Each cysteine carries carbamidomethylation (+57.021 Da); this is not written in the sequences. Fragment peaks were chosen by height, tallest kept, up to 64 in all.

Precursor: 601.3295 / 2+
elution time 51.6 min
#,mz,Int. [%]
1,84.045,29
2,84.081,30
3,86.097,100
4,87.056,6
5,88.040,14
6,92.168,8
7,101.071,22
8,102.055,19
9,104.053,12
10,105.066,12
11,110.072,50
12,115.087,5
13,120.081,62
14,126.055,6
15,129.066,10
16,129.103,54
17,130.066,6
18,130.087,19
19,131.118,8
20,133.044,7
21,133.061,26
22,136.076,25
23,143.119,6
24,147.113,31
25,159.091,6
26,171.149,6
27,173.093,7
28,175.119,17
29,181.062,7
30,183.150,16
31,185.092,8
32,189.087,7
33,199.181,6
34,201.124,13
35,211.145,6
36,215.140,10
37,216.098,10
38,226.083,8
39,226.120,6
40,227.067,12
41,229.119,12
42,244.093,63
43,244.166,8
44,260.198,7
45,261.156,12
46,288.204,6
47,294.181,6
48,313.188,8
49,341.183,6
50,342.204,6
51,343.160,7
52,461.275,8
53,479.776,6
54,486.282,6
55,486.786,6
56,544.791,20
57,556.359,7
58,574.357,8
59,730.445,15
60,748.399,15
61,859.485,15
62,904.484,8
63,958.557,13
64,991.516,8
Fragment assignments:
m/z 147.113: y1 +K
m/z 261.156: y2 +N
m/z 461.275: y4 +SI
m/z 574.357: y5 +L
m/z 730.445: y7 +GV
m/z 859.485: y8 +E
m/z 958.557: y9 +V
m/z 244.093: b2 +DQ
m/z 343.160: b3 +V
m/z 129.103: y1-H2O
m/z 130.087: y1-NH3
m/z 226.083: b2-H2O
m/z 227.067: b2-NH3
m/z 88.040: a1
m/z 216.098: a2
m/z 84.045: imm E-H2O
m/z 84.081: imm K-NH3
m/z 86.097: imm L/I
m/z 87.056: imm N
m/z 101.071: imm Q
m/z 102.055: imm E
ID: DQVEGVLSINK
How sure: 99%
Modifications: none
Chemical formula: C51H88N14O19
Matched intensity: 50%
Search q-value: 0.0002
From protein: DnaJ homolog subfamily B member 14 (Dnajb14, Q149L6)
Species: Mus musculus
Stretches of unproven order: D1-Q2, G5-V6, S8-I9

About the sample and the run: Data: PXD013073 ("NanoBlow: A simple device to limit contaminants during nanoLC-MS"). The sample derives from Mus musculus. Conditions of this sample: material: brain tryptic digest; dose: 100 ng peptide injected. Proteolytic enzyme: trypsin. Instrument and fragmentation method: Q Exactive, HCD.